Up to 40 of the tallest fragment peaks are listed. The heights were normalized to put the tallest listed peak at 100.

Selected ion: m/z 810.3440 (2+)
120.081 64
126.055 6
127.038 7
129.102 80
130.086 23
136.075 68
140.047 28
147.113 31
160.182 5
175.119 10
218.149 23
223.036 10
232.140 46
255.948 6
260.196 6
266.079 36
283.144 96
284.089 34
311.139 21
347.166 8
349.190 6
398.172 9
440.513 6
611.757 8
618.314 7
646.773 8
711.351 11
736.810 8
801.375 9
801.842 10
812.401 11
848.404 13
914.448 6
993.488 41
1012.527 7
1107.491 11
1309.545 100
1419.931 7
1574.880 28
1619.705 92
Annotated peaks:
* 120.08 = F immonium
* 129.10 = y1-H2O+
* 130.09 = y1-NH3+
* 136.08 = Y immonium
* 147.11 = y1+
* 218.15 = y2+
* 283.14 = a2+
* 311.14 = b2+
* 347.17 = y7-H2O++
* 349.19 = y3+
* 398.17 = b3+
* 611.76 = y12++
* 646.77 = y13-NH3++
* 711.35 = y7+
* 736.81 = y14++
* 801.84 = parent-NH3++
* 848.40 = y8+
* 1107.49 = y11+
* 1309.55 = y13+
Peptide call: FYSDGSDHGTGFMAK 0.99
Mods: none
Elemental formula: C71H98N18O24S
Theoretical neutral mass: 1618.6722 Da
Matched intensity: 59%
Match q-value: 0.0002
Protein match: CUB domain-containing protein (NEMVEDRAFT_v1g232647, A7S3L6)
Location: 136-150
Residues the ladder does not order: G5-D7, G9-F12

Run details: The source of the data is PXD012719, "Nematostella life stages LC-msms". Material from Nematostella vectensis was analysed. The protease here was trypsin. Measurements were performed with Q Exactive as the instrument. Charge deconvolution was applied to those fragments whose charge was readable.